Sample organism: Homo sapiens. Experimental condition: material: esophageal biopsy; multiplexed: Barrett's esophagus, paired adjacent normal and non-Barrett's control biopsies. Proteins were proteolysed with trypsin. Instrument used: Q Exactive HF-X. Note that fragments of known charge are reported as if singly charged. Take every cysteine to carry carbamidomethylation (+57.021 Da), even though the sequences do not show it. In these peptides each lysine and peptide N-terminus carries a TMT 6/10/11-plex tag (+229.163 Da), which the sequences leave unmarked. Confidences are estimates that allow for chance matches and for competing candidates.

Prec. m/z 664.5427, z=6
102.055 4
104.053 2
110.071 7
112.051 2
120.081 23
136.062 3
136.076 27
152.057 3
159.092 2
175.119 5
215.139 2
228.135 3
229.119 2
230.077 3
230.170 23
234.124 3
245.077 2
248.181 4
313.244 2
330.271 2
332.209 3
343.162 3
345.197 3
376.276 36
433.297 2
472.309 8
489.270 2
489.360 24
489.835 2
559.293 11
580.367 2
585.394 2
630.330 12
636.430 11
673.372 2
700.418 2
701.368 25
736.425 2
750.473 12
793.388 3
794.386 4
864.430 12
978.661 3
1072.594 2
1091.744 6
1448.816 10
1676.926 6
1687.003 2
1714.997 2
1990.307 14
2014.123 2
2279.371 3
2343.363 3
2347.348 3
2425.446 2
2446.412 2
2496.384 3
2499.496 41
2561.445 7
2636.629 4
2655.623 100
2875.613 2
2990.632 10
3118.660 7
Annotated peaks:
102.055  imm. E
120.081  imm. F
136.076  imm. Y
228.135  int LN
229.119  int VE
230.077  int ND
230.170  whole tag
245.077  int DE
343.162  int LND
345.197  b1
376.276  y1
472.309  int NK
489.360  y2
559.293  b3
585.394  int LNK
630.330  b4
636.430  y3
673.372  a5
700.418  int NKVE
701.368  b5
750.473  y4
864.430  b6
1448.816  b9
1676.926  b11
2347.348  b15
2446.412  b16
2561.445  b17
2875.613  b20
2990.632  b21
Candidate peptides: {"DVDAAYLNKVELEAKVDSLNDEINFLK": "99%"}
Elemental formula: C168[13C]16H297N37[15N]4O55
Calculated mass: 3981.2122 Da
Error: +0.1 ppm
Matched intensity: 54%
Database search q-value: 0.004
Precursor neutral mass: 3981.213 Da
Order not fixed by the main ion series: V2-D3, L7-K9, V10-E11, L12-K15, S18-N20, E22-I23